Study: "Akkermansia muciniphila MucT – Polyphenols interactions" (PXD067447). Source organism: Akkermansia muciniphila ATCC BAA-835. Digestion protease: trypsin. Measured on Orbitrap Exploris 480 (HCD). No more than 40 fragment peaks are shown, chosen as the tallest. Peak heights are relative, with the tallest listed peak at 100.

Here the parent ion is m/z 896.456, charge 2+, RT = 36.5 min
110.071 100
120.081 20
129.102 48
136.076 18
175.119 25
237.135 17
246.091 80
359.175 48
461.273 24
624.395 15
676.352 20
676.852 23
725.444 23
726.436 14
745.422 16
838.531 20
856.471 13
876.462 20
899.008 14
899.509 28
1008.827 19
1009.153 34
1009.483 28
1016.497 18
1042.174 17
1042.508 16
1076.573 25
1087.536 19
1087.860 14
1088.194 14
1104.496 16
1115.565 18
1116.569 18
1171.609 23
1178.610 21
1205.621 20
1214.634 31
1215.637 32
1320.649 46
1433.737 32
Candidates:
- MNILDESLMNAVKEGK	99%
Modified residues: none; Monoisotopic mass: 1790.8907 Da; Intensity explained: 34%; Backbone bonds with an ion: 8 of 15; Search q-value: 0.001; Source protein: Phosphoglucomutase/phosphomannomutase alpha/beta/alpha domain I (Amuc_0155, B2ULV5); Protein positions: 8-23; Taxon: Akkermansia muciniphila; Precursor neutral mass: 1790.897 Da; Specificity: one end was not made by the enzyme; Residues whose order the peaks leave open: M1-N2, S7-L8, N10-V12, K13-K16
Fragment annotation:
110.071 100 unassigned
120.081 20 unassigned
129.102 48 y(1)-H2O
136.076 18 unassigned
175.119 25 unassigned
237.135 17 unassigned
246.091 80 b(2)
359.175 48 b(3)
461.273 24 y(4)
624.395 15 unassigned
676.352 20 unassigned
676.852 23 unassigned
725.444 23 unassigned
726.436 14 unassigned
745.422 16 y(7)
838.531 20 unassigned
856.471 13 unassigned
876.462 20 y(8)
899.008 14 unassigned
899.509 28 unassigned
1008.827 19 unassigned
1009.153 34 unassigned
1009.483 28 unassigned
1016.497 18 unassigned
1042.174 17 unassigned
1042.508 16 unassigned
1076.573 25 y(10)
1087.536 19 unassigned
1087.860 14 unassigned
1088.194 14 unassigned
1104.496 16 unassigned
1115.565 18 unassigned
1116.569 18 unassigned
1171.609 23 unassigned
1178.610 21 unassigned
1205.621 20 y(11)
1214.634 31 unassigned
1215.637 32 unassigned
1320.649 46 y(12)
1433.737 32 y(13)